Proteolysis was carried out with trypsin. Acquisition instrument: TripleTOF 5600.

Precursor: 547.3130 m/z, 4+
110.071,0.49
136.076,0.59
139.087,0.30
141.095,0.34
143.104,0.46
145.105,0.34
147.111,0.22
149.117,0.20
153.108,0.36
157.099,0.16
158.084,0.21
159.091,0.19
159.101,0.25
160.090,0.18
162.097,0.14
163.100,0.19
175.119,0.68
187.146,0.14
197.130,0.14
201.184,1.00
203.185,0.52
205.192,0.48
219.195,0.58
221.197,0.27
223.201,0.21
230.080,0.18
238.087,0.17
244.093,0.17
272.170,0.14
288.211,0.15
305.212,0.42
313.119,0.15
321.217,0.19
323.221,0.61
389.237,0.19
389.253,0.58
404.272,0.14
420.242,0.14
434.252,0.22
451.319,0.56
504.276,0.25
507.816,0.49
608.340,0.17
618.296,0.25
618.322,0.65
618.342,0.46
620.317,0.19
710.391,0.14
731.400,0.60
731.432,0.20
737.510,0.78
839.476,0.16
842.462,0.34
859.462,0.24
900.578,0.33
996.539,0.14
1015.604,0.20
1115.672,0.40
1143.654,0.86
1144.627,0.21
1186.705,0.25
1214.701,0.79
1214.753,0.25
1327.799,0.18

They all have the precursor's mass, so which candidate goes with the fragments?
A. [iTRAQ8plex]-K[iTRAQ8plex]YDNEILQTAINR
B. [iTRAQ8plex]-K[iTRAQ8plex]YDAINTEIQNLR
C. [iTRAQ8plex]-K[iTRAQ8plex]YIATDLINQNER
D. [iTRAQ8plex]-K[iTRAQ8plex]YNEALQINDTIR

Best fit: D

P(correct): 99%
Labelled peaks: 136.076 (immonium Y), 175.119 (y1), 305.212 (whole tag), 389.253 (y3), 504.276 (y4), 507.816 (b3^2+), 618.322 (y5), 731.400 (y6), 737.510 (b1), 859.462 (y7), 900.578 (b2), 1115.672 (a4), 1143.654 (b4), 1186.705 (a5), 1214.701 (b5), 1327.799 (b6)